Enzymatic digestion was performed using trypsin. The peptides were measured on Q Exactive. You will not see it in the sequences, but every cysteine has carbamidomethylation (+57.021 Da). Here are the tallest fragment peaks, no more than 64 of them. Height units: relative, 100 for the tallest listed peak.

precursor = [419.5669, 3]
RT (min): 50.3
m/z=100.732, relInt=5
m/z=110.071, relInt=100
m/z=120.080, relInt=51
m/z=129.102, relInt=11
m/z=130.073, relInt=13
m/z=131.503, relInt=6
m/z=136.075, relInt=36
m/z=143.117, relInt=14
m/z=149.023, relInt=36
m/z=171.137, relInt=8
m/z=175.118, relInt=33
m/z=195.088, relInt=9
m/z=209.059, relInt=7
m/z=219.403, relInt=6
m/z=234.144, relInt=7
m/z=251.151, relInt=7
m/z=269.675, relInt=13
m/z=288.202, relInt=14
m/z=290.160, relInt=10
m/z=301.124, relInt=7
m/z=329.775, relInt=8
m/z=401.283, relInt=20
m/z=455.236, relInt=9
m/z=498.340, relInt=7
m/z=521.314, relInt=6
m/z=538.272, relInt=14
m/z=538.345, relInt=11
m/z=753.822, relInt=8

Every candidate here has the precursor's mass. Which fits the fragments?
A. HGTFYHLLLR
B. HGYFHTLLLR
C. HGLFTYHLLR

HGLFTYHLLR, choice C. b and y ions matched in the spectrum: 4 for A, 4 for B and 7 for C.

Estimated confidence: 0.99
Interpreted peaks: y1 at 175.118 | y2 at 288.202 | y3 at 401.283 | y4 at 538.345 | y4²⁺ at 269.675 | b2 at 195.088 | b4 at 455.236 | y4-NH3 at 521.314 | b3-H2O at 290.160 | b5-H2O at 538.272 | int. HL at 251.151 | immonium H at 110.071 | immonium F at 120.080 | immonium Y at 136.075